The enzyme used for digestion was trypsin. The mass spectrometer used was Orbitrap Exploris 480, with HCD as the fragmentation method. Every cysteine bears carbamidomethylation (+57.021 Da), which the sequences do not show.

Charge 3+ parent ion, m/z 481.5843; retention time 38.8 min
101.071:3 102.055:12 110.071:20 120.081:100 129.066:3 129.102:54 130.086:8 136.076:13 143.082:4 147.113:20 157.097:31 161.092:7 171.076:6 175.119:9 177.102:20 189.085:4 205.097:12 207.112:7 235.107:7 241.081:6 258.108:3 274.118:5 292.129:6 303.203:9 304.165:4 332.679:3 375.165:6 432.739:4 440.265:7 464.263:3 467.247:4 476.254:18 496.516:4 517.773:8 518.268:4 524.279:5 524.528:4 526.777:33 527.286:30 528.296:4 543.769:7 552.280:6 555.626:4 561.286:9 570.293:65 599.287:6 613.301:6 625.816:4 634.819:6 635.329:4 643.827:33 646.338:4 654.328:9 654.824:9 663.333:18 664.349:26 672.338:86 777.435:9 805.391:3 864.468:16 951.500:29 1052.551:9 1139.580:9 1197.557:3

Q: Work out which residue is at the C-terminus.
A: Lysine, i.e. K.

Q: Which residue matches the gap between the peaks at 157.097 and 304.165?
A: The observed gap, 147.068, agrees with the residue mass of phenylalanine (F), 147.068.

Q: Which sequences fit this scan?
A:
#1 VGFSTSSLHSHGVK (high)

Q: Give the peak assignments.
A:
H immonium	110.071
F immonium	120.081
a2	129.102
y1-NH3	130.086
y1	147.113
b2	157.097
int(ST-CO)	161.092
int(ST-H2O)	171.076
int(GF-CO)	177.102
int(ST)	189.085
int(GF)	205.097
int(FS-CO)	207.112
int(FS)	235.107
int(GFS-H2O)	274.118
int(GFS)	292.129
y3	303.203
b3	304.165
y6²⁺	332.679
y8²⁺	432.739
y4	440.265
y9-H2O²⁺	467.247
y9²⁺	476.254
y10-H2O²⁺	517.773
y10-NH3²⁺	518.268
y10²⁺	526.777
y11-H2O²⁺	561.286
y11²⁺	570.293
b12²⁺	599.287
y12-H2O²⁺	634.819
y12²⁺	643.827
y6-H2O	646.338
y13-H2O²⁺	663.333
y6	664.349
y13²⁺	672.338
y7	777.435
y8	864.468
y9	951.500
y10	1052.551
y11	1139.580
b12	1197.557

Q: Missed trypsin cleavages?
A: Count: 0.

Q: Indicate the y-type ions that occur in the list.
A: y1, y3, y4, y6, y7, y8, y9, y10, y11, y12 and y13.